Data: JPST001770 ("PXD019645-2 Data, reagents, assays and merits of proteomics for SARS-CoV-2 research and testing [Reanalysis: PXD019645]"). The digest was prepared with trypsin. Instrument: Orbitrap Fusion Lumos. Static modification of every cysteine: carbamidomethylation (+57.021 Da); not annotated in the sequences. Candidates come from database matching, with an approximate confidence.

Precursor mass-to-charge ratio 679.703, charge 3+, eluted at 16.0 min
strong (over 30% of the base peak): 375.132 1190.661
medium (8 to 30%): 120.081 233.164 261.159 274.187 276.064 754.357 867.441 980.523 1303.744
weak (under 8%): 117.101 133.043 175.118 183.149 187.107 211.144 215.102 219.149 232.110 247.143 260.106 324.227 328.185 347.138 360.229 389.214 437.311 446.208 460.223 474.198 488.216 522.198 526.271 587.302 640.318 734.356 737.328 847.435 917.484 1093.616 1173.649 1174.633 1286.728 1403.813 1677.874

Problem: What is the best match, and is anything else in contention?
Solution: LFVCDVLPLIINNHDVR, probability 99%

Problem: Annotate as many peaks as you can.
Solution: 175.118 y1+; 274.187 y2+; 389.214 y3+; 526.271 y4+; 640.318 y5+; 754.357 y6+; 867.441 y7+; 980.523 y8+; 1093.616 y9+; 1190.661 y10+; 1303.744 y11+; 1677.874 y14+; 261.159 b2+; 360.229 b3+; 734.356 b6+; 847.435 b7+; 737.328 y6-NH3+; 1286.728 y11-NH3+; 233.164 a2+; 183.149 internal LP-CO; 187.107 internal DV-CO; 211.144 internal LP; 215.102 internal DV; 219.149 internal FV-CO; 232.110 internal VC-CO; 247.143 internal FV; 260.106 internal VC; 276.064 internal CD; 324.227 internal LPL; 328.185 internal DVL; 375.132 internal VCD; 437.311 internal LPLI; 474.198 internal VCDV; 488.216 internal CDVL; 522.198 internal FVCD; 120.081 immonium F; 133.043 immonium C(cam)

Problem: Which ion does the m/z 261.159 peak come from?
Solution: Peak at m/z 261.159, assigned b2+: the first 2 residues (LF), charge 1+.

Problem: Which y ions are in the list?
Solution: y1, y2, y3, y4, y5, y6, y7, y8, y9, y10, y11 and y14.